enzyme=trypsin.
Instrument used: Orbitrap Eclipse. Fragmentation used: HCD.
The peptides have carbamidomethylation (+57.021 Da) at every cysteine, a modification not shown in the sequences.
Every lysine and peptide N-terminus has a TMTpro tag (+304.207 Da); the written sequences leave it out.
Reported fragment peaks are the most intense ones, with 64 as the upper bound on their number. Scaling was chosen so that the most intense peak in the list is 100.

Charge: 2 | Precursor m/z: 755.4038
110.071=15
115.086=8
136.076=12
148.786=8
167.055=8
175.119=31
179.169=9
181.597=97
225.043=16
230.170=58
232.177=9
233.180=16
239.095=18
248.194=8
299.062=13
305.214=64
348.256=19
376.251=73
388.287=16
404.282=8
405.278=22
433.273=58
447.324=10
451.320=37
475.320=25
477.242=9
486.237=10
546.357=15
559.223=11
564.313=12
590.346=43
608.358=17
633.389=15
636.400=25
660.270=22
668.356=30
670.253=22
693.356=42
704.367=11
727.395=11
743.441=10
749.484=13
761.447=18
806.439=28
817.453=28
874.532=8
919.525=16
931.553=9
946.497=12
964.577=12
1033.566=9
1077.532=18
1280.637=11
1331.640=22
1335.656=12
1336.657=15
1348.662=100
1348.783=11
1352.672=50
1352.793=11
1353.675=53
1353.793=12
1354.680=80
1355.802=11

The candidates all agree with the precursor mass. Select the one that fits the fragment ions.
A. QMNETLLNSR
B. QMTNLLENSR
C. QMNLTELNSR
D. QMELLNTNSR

Option D.

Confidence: confident
Assignments: y1 = 175.119 | y4 = 477.242 | y6 = 704.367 | y7 = 817.453 | y8 = 946.497 | y9 = 1077.532 | b1 = 433.273 | b2 = 564.313 | b3 = 693.356 | b4 = 806.439 | b5 = 919.525 | b6 = 1033.566 | a1 = 405.278 | intact tag = 305.214